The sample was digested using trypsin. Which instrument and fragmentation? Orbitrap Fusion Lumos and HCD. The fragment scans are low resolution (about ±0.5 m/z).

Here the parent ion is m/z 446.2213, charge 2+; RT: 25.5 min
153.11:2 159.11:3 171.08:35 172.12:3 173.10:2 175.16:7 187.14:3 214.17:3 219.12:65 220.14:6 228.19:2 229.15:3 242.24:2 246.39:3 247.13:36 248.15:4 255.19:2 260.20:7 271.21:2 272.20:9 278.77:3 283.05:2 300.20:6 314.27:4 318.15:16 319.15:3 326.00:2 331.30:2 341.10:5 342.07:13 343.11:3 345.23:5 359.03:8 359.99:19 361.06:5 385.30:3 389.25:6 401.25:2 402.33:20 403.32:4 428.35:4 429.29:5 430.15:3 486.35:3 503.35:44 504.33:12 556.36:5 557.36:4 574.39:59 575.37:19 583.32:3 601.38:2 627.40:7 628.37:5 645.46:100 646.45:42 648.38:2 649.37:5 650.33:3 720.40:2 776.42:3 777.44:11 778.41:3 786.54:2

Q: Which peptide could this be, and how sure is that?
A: DMAATGGIR
Conf.: confident

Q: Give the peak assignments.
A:
| m/z | ion |
|---|---|
| 175.16 | y1 |
| 219.12 | a2 |
| 229.15 | b2-H2O |
| 247.13 | b2 |
| 271.21 | y2-NH3 |
| 300.20 | b3-H2O |
| 318.15 | b3 |
| 345.23 | y3 |
| 385.30 | y4-NH3 |
| 389.25 | b4 |
| 402.33 | y4 |
| 403.32 | y4 isotope |
| 486.35 | y5-NH3 |
| 503.35 | y5 |
| 504.33 | y5 isotope |
| 556.36 | y6-H2O |
| 574.39 | y6 |
| 575.37 | y6 isotope |
| 627.40 | y7-H2O |
| 645.46 | y7 |
| 646.45 | y7 isotope |
| 776.42 | y8 |